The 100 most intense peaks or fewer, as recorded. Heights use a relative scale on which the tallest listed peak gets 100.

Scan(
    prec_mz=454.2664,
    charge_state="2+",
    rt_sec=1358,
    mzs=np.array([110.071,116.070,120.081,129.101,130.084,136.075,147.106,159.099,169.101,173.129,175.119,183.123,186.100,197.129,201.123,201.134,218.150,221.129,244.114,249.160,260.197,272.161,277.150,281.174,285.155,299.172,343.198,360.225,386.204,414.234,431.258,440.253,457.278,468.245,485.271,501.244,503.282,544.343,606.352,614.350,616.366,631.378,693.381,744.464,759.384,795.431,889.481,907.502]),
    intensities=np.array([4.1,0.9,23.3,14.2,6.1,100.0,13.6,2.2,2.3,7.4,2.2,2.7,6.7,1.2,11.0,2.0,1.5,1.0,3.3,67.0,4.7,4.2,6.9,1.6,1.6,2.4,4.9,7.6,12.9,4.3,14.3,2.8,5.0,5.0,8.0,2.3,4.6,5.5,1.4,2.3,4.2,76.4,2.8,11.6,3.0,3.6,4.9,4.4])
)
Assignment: YISLANVK 99%
Modified residues: none
Calculated monoisotopic mass: 906.5175 Da
Bond coverage: 5 of 7
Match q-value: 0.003
Marked peaks:
360.225: y3
431.258: y4
544.343: y5
631.378: y6
744.464: y7
277.150: b2
129.101: y1-H2O
130.084: y1-NH3
343.198: y3-NH3
414.234: y4-NH3
614.350: y6-NH3
249.160: a2
173.129: internal IS-CO
201.123: internal IS
272.161: internal SLA
285.155: internal ANV
299.172: internal LAN
386.204: internal SLAN
136.075: Y immonium

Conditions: The protease used was trypsin.